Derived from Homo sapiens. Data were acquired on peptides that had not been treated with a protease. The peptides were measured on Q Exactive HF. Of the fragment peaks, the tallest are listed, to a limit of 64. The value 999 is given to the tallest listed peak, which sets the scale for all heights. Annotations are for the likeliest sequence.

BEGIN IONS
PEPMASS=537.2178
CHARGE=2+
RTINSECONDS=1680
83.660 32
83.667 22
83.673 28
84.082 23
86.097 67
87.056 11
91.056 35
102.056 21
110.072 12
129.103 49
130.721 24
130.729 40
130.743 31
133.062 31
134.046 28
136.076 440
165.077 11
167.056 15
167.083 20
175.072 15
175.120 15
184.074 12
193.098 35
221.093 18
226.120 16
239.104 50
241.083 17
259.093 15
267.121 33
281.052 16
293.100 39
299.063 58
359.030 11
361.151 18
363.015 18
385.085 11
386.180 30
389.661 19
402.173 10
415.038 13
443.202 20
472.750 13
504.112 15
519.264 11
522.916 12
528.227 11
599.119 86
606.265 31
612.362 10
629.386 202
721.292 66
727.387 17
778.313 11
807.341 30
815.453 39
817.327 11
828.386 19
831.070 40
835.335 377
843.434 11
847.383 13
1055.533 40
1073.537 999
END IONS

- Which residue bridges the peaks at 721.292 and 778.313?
  The gap amounts to 57.021; the matching residue is glycine (G) at residue mass 57.021.

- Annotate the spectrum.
  239.104 → y2 +YG
386.180 → b4
443.202 → b5 +G
606.265 → b6 +Y
721.292 → b7 +D
361.151 → b7^2+
778.313 → b8 +G
389.661 → b8^2+
835.335 → b9 +G
221.093 → y2-H2O
817.327 → b9-H2O
807.341 → a9
136.076 → Y immonium

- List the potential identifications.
  1. RGGDGYDGGYG: 99%

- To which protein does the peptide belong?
  Heterogeneous nuclear ribonucleoprotein H3 (HNRNPH3, P31942), residues 138 to 148.